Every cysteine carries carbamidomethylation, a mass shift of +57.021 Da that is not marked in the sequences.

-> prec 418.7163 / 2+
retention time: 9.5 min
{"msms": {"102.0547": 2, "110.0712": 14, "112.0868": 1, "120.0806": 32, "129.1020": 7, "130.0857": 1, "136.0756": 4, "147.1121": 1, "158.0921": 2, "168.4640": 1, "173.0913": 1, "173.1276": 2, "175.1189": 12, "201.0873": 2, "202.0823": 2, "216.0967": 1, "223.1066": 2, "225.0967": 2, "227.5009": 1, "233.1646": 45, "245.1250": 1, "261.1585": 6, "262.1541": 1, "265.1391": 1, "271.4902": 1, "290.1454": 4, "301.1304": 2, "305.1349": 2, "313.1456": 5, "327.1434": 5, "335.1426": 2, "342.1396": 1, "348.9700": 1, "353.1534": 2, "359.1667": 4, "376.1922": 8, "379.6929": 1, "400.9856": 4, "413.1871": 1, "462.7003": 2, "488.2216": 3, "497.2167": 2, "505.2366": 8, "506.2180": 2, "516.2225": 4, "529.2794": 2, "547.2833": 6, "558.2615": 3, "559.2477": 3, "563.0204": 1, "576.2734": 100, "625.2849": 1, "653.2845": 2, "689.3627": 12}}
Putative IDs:
1. FIAENSR	secure, 99%
Modifications: none; Backbone bonds with an ion: 6 of 6; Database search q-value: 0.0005; Source protein: Queuosine 5'-phosphate N-glycosylase/hydrolase (QNG1, Q5T6V5); Location: 13-19; Stretches of unproven order: none
Fragment matches: 102.0547 -> imm(E) | 112.0868 -> imm(R-NH3) | 120.0806 -> imm(F) | 158.0921 -> y1-NH3 | 173.0913 -> internal AE-CO | 175.1189 -> y1 | 201.0873 -> internal AE | 202.0823 -> internal NS | 233.1646 -> a2 | 245.1250 -> y2-NH3 | 261.1585 -> b2 | 262.1541 -> y2 | 359.1667 -> y3-NH3 | 376.1922 -> y3 | 505.2366 -> y4 | 558.2615 -> b5-NH3 | 559.2477 -> y5-NH3 | 576.2734 -> y5 | 689.3627 -> y6

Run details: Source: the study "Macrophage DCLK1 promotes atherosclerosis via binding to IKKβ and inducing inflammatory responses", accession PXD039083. Sample origin: Homo sapiens. The study asks how macrophage DCLK1 promotes atherosclerosis. Proteins binding DCLK1 were identified by anti-Flag co-immunoprecipitation from 293T cells transfected with Flag-DCLK1, with IgG as negative control, followed by LC-MS/MS. Experimental condition: strain: HEK293T; material: cell lysate immunoprecipitate; genotype: Flag-DCLK1 overexpression; extract: co-immunoprecipitation. The peptides result from digestion with trypsin. Instrument: Q Exactive Plus (fragmentation by HCD).